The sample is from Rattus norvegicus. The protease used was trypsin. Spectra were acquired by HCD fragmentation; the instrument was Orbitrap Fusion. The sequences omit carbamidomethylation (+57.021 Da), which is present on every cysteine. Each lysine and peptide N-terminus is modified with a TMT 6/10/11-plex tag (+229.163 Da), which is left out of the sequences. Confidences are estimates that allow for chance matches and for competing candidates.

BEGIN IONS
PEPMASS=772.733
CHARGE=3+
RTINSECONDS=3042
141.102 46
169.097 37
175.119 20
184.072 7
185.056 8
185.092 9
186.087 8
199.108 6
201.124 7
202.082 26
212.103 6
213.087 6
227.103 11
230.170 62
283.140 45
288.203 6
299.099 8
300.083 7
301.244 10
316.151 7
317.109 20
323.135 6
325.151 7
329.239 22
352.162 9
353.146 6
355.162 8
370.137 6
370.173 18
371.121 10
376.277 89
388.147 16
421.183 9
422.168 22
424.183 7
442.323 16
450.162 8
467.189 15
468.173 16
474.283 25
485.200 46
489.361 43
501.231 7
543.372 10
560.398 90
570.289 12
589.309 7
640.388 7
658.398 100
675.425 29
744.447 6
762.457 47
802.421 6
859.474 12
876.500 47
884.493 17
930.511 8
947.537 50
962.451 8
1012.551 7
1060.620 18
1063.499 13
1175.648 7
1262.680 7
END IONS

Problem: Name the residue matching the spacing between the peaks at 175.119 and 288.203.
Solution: Taking the difference yields 113.084, in agreement with leucine or isoleucine (L/I), residue mass 113.084.

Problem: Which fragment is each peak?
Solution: y1+ = 175.119; y2+ = 288.203; y3+ = 474.283; y4+ = 589.309; y6+ = 802.421; y7+ = 962.451; y8+ = 1063.499; b1+ = 329.239; b2+ = 442.323; b3+ = 543.372; b4+ = 658.398; b6+ = 884.493; b7+ = 1012.551; b4-H2O+ = 640.388; a1+ = 301.244; internal PEQ = 355.162; cleaved tag = 230.170

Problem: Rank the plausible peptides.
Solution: VITDPEQLQTCNVDWLR - near certain, 99%

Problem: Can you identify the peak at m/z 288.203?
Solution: You are looking at y2+ at m/z 288.203, which corresponds to the last 2 residues (LR), charge 1+.

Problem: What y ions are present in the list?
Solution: y1, y2, y3, y4, y6, y7 and y8.

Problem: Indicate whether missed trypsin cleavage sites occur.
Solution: No, none.